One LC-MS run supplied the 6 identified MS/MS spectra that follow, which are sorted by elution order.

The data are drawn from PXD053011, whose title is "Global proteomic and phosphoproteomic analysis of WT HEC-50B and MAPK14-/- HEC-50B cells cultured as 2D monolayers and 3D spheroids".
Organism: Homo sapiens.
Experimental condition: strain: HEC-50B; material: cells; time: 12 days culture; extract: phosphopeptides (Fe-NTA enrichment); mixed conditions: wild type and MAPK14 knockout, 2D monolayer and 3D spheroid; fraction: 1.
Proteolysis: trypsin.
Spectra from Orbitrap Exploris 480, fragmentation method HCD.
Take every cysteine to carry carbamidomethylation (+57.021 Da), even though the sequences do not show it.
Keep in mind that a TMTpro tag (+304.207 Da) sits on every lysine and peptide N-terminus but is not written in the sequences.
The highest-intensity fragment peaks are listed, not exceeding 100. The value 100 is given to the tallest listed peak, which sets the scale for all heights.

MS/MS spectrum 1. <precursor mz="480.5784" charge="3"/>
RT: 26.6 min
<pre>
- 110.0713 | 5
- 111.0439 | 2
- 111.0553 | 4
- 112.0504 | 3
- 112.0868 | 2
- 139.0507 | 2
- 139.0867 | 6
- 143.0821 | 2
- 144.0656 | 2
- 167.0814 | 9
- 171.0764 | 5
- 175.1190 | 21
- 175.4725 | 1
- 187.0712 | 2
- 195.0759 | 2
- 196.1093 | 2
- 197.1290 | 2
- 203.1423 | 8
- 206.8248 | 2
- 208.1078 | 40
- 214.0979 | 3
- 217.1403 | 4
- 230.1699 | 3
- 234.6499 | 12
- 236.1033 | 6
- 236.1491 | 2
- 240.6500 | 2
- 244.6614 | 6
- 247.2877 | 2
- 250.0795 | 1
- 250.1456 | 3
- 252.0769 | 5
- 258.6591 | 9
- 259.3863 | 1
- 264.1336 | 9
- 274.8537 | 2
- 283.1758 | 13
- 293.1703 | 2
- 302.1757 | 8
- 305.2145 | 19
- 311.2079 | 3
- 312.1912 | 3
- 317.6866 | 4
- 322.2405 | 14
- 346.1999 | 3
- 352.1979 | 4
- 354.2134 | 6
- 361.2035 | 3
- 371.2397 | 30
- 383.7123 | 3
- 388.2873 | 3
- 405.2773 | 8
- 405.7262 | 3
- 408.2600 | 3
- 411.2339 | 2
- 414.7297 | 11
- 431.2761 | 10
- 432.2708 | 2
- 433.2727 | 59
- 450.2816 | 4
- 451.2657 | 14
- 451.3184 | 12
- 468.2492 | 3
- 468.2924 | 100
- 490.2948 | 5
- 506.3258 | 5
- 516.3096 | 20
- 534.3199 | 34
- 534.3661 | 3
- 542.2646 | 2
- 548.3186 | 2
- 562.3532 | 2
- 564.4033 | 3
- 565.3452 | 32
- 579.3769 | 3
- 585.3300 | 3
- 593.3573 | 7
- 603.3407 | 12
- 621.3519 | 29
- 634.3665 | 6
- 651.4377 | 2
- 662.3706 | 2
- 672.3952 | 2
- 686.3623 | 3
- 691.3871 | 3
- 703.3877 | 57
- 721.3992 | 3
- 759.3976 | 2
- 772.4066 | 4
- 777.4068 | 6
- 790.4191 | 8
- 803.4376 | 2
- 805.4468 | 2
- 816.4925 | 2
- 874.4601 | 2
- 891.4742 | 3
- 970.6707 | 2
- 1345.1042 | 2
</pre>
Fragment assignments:
112.0868 → immonium R-NH3
175.1190 → y1+
197.1290 → internal-PV
234.6499 → y4++
283.1758 → y5++
305.2145 → cleaved tag
317.6866 → y6-H3PO4++
354.2134 → y3-NH3+
361.2035 → y7-H3PO4++
371.2397 → y3+
405.2773 → a1+
433.2727 → b1+
450.2816 → y4-H2O+
451.2657 → y4-NH3+
468.2924 → y4+
506.3258 → a2+
516.3096 → b2-H2O+
534.3199 → b2+
548.3186 → y5-NH3+
565.3452 → y5+
593.3573 → a3+
603.3407 → b3-H2O+
621.3519 → b3+
634.3665 → y6-H3PO4+
721.3992 → y7-H3PO4+
777.4068 → b5-H3PO4+
874.4601 → b6-H3PO4+
Likeliest peptide: QTSSS(+79.97)PPPVR 98%

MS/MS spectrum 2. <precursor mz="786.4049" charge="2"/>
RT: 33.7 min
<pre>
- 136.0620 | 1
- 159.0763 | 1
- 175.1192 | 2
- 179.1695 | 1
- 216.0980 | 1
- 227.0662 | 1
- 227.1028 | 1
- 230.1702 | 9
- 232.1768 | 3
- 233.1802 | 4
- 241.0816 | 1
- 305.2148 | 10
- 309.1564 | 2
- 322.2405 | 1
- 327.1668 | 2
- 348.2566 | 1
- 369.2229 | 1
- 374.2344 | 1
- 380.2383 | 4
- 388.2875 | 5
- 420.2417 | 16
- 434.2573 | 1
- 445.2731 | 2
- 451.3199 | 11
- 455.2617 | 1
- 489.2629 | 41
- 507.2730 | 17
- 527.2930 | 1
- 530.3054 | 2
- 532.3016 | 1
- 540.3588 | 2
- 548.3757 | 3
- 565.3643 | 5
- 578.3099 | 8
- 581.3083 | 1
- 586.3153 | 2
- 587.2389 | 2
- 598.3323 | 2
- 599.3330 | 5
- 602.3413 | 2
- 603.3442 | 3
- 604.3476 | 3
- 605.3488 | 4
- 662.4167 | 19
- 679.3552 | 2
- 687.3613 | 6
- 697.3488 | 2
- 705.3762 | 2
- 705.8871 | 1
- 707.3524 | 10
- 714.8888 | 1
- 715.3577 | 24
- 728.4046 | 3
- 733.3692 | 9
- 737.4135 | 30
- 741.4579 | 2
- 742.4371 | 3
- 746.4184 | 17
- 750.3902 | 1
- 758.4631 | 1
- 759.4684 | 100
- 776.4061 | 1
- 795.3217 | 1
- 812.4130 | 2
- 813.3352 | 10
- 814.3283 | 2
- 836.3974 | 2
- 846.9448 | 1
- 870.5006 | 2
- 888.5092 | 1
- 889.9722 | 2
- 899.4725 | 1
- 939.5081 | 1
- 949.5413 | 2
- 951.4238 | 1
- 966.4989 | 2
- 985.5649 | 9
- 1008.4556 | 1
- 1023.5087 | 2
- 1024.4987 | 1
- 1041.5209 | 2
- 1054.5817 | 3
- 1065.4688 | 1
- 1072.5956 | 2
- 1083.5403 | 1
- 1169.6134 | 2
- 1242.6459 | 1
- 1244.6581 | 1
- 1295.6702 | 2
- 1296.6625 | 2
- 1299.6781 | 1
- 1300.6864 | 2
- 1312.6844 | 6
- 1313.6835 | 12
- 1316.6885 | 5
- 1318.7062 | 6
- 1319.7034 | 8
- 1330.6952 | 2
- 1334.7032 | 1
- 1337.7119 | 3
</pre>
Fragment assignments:
227.1028 → internal-PE
305.2148 → cleaved tag
309.1564 → internal-PPN
380.2383 → y4++
420.2417 → b1+
451.3199 → y1+
489.2629 → b2-H3PO4+
565.3643 → y2+
586.3153 → b3-H3PO4+
587.2389 → b2+
662.4167 → y3+
715.3577 → b4-H3PO4+
737.4135 → prec-H3PO4++
741.4579 → y4-H2O+
742.4371 → y4-NH3+
759.4684 → y4+
795.3217 → b4-H2O+
812.4130 → b5-H3PO4+
813.3352 → b4+
870.5006 → y5-H2O+
888.5092 → y5+
985.5649 → y6+
1023.5087 → b7-H3PO4+
1054.5817 → y7-H3PO4+
Likeliest peptide: DS(+79.97)PEPPNK 99%

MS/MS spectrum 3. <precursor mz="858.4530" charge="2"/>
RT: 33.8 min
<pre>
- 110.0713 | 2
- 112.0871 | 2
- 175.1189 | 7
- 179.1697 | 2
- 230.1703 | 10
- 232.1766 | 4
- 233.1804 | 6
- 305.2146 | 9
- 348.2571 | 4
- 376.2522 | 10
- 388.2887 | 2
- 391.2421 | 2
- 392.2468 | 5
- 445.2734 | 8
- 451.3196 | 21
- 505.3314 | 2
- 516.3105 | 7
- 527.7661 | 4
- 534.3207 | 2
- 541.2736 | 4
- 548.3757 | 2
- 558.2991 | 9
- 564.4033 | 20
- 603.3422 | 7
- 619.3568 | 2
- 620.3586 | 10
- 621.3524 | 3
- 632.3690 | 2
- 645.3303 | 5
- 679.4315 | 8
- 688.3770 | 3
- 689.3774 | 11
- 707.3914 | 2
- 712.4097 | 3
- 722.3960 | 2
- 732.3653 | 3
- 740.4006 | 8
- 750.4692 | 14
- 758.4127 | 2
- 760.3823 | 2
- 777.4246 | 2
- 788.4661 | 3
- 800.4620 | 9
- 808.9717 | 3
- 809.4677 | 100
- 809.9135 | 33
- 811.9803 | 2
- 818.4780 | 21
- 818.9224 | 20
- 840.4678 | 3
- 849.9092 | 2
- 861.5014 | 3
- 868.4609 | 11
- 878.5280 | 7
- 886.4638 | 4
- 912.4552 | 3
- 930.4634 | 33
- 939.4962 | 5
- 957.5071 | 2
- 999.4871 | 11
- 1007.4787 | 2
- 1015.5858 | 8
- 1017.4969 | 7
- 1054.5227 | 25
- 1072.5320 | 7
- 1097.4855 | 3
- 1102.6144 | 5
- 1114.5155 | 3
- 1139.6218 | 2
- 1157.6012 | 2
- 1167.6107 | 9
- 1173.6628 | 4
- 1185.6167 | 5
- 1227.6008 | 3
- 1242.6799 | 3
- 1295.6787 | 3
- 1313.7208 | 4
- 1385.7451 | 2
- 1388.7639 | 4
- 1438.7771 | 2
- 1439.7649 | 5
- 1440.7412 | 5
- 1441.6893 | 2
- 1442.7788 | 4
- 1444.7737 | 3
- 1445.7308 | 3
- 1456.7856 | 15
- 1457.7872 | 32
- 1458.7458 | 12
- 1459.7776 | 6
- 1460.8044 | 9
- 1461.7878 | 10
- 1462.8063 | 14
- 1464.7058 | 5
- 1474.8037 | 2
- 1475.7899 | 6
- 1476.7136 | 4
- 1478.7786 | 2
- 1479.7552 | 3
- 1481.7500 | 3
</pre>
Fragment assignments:
110.0713 → immonium H
305.2146 → cleaved tag
348.2571 → a1+
376.2522 → b1+
445.2734 → b2-H3PO4+
451.3196 → y1+
516.3105 → b3-H3PO4+
527.7661 → b8-H3PO4++
564.4033 → y2+
603.3422 → b4-H3PO4+
679.4315 → y3+
740.4006 → b5-H3PO4+
750.4692 → y4+
809.4677 → prec-H3PO4++
861.5014 → y5-NH3+
868.4609 → b6-H3PO4+
878.5280 → y5+
939.4962 → b7-H3PO4+
1015.5858 → y6+
1054.5227 → b8-H3PO4+
1102.6144 → y7+
1167.6107 → b9-H3PO4+
1173.6628 → y8+
1242.6799 → y9-H3PO4+
Likeliest peptide: AS(+79.97)ASHQADIK 95%

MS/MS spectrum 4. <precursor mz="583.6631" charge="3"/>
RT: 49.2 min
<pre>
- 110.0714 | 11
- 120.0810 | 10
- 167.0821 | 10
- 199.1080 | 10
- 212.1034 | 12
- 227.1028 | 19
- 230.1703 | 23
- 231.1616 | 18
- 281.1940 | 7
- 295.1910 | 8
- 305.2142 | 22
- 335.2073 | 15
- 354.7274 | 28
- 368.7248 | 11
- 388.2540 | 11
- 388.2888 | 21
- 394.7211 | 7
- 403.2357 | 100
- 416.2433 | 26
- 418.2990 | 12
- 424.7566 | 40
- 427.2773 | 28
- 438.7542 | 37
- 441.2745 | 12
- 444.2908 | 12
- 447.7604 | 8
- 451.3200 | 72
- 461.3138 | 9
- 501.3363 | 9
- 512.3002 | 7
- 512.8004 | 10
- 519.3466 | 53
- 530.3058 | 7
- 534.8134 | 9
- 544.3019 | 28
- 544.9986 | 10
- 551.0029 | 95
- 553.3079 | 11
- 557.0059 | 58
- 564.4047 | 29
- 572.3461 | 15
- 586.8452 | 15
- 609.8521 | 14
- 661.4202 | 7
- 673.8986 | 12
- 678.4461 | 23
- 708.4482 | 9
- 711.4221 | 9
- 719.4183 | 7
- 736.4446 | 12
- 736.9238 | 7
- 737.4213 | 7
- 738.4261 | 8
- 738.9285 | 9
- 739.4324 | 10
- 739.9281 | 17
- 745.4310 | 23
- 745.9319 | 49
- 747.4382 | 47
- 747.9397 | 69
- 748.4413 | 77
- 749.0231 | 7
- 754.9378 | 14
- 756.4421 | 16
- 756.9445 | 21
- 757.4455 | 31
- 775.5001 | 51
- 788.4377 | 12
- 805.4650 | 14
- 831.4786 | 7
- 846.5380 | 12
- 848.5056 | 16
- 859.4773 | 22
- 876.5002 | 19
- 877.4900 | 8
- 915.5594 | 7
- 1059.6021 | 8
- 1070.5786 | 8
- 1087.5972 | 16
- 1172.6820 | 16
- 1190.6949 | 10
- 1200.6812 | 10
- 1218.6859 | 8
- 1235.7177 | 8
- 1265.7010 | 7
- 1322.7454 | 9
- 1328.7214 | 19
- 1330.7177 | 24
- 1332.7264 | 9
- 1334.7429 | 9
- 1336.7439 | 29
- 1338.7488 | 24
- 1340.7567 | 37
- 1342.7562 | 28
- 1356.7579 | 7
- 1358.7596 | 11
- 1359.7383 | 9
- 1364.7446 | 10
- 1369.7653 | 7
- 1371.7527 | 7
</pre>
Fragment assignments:
120.0810 → immonium F
231.1616 → b1++
295.1910 → b2++
305.2142 → cleaved tag
368.7248 → b3++
388.2540 → y4++
403.2357 → b4-H3PO4++
438.7542 → b5-H3PO4++
451.3200 → y1+
461.3138 → b1+
544.3019 → b7-H3PO4++
551.0029 → prec-H3PO4+++
564.4047 → y2+
572.3461 → b2-NH3+
661.4202 → y3-NH3+
678.4461 → y3+
708.4482 → a3+
719.4183 → b3-NH3+
736.4446 → b3+
775.5001 → y4+
805.4650 → b4-H3PO4+
846.5380 → y5+
876.5002 → b5-H3PO4+
915.5594 → y6-H3PO4+
1087.5972 → b7-H3PO4+
1190.6949 → y8-H3PO4+
1200.6812 → b8-H3PO4+
Likeliest peptide: RQFS(+79.97)APNLK 90%

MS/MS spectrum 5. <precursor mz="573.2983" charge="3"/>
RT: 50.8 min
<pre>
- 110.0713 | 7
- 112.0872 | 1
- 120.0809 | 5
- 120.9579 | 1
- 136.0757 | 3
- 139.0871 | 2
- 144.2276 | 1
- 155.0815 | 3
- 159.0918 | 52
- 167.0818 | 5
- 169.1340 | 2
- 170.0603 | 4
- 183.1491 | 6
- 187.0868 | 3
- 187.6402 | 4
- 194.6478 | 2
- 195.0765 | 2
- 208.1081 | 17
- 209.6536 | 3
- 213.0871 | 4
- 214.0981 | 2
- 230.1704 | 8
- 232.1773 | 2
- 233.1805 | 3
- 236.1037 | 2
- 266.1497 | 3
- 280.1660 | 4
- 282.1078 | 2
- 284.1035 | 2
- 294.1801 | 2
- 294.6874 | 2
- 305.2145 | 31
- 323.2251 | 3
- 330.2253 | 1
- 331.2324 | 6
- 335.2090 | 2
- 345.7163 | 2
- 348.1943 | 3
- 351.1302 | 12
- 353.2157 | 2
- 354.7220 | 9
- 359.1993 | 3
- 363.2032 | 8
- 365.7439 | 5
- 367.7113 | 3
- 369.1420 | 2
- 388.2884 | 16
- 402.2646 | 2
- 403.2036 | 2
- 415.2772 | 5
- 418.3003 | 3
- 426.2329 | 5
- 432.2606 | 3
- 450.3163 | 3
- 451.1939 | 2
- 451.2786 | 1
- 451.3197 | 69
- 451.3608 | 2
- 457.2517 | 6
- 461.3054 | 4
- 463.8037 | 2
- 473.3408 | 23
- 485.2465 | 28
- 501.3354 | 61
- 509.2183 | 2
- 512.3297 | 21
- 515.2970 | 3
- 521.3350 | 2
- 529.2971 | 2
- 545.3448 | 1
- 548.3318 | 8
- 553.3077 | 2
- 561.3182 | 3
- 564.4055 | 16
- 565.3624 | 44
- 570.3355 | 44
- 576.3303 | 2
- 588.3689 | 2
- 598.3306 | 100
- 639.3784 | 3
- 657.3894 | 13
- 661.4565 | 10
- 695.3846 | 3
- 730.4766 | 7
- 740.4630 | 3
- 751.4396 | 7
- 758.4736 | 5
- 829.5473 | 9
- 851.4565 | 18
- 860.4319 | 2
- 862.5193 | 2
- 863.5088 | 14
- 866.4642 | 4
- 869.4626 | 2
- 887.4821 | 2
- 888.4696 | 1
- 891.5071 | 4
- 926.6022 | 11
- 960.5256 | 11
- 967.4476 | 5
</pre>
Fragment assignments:
159.0918 → immonium W
305.2145 → cleaved tag
367.7113 → y3-NH3++
402.2646 → b1+
451.3197 → y1+
473.3408 → a2+
501.3354 → b2+
548.3318 → y2-NH3+
565.3624 → y2+
588.3689 → b3+
657.3894 → b4-H3PO4+
751.4396 → y3+
866.4642 → y4+
869.4626 → b6-H3PO4+
967.4476 → b6+
Likeliest peptide: PVSS(+79.97)PDWNK 99%

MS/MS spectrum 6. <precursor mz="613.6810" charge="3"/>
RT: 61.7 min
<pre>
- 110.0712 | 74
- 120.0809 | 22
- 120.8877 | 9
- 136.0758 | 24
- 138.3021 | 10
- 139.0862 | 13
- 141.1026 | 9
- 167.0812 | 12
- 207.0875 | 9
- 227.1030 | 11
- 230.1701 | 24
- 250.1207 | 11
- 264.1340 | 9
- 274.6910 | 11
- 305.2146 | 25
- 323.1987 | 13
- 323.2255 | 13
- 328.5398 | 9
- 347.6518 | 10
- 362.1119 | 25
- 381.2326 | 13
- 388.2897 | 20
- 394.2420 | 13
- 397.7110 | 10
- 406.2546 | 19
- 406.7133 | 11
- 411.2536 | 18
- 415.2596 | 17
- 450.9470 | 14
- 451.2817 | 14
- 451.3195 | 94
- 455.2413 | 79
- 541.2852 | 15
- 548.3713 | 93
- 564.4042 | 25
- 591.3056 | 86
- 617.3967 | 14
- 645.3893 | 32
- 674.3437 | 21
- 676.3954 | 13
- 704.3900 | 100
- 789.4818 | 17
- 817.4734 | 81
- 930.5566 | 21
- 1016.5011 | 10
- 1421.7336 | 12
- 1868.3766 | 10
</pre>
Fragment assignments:
274.6910 → y2++
305.2146 → cleaved tag
362.1119 → internal-PPS(+79.97)
397.7110 → y4-H2O++
406.2546 → y5-H3PO4++
406.7133 → y4++
451.3195 → y1+
455.2413 → y5++
548.3713 → y2+
591.3056 → b4+
617.3967 → y3-H3PO4+
676.3954 → a5+
704.3900 → b5+
789.4818 → a6+
817.4734 → b6+
930.5566 → b7+
Likeliest peptide: GGGDLLLPPS(+79.97)PK 99%